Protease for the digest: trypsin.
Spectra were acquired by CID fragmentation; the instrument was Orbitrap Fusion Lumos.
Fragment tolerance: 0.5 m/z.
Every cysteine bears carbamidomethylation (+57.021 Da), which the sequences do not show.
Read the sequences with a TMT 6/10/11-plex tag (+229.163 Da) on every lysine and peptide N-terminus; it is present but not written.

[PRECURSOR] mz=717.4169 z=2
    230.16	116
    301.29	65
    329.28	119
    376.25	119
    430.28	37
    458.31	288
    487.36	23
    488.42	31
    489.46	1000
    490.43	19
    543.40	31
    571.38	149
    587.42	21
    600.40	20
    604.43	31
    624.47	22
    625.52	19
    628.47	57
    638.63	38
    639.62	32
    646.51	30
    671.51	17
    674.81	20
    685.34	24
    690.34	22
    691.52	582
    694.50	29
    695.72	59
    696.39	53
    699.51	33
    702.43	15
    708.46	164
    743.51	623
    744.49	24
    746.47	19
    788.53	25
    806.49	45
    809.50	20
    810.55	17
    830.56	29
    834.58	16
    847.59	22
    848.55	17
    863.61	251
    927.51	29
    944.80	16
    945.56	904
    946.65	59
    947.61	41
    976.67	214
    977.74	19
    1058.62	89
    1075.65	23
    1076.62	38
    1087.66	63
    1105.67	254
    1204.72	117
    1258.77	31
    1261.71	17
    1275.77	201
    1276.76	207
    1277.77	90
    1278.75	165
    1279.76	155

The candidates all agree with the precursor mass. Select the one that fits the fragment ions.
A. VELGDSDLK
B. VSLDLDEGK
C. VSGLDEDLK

A; VELGDSDLK. b and y ions that find a matching peak: 17 for A, 4 for B and 9 for C.

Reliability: high
Fragment assignments:
301.29	a1
329.28	b1
376.25	y1
430.28	a2
458.31	b2
489.46	y2
490.43	y2 isotope
543.40	a3
571.38	b3
587.42	y3-NH3
604.43	y3
628.47	b4
691.52	y4
708.46	prec-H2O++
743.51	b5
744.49	b5 isotope
788.53	y5-H2O
806.49	y5
830.56	b6
863.61	y6
927.51	b7-H2O
945.56	b7
946.65	b7 isotope
976.67	y7
977.74	y7 isotope
1058.62	b8
1087.66	y8-H2O
1105.67	y8